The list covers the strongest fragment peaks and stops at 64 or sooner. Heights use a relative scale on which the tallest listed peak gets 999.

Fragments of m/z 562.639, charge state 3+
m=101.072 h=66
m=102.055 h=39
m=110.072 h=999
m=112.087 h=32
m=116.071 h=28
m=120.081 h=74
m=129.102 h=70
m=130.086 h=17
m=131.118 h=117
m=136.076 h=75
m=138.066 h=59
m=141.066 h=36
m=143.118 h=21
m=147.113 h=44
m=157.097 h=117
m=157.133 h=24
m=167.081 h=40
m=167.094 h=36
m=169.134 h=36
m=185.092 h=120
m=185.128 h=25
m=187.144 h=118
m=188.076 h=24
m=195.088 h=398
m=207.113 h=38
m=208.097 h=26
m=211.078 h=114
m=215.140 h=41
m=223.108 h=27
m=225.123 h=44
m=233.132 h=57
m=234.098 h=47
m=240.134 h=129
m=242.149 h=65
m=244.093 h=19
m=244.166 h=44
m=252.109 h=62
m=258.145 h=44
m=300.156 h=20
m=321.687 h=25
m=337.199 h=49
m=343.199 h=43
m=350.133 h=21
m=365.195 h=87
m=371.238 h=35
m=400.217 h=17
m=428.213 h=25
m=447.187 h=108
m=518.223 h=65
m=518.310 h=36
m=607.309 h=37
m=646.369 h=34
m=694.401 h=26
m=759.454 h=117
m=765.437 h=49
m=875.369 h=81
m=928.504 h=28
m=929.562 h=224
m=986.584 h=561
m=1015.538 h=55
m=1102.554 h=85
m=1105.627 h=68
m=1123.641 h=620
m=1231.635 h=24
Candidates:
- IQTLQSSYAFRFPK, 90%
Share of listed intensity explained: 14%
Stretches of unproven order: I1-Q2, L4-Q5, F10-F12
Ion assignments:
* 101.072 = immonium Q
* 112.087 = immonium R-NH3
* 120.081 = immonium F
* 129.102 = y1-H2O
* 130.086 = y1-NH3
* 136.076 = immonium Y
* 147.113 = y1
* 225.123 = b2-NH3
* 242.149 = b2
* 244.166 = y2
* 343.199 = b3
* 607.309 = y10-NH3(2+)
* 694.401 = y5
* 765.437 = y6
* 928.504 = y7
* 1015.538 = y8
* 1102.554 = y9

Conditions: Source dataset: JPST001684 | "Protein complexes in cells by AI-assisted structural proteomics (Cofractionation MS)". The sample was sourced from Bacillus subtilis subsp. subtilis str. 168. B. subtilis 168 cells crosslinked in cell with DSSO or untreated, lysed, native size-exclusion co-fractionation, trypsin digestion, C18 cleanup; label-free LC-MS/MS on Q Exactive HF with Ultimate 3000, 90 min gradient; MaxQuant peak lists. Sample details: strain: 168. Enzymatic digestion was performed using trypsin.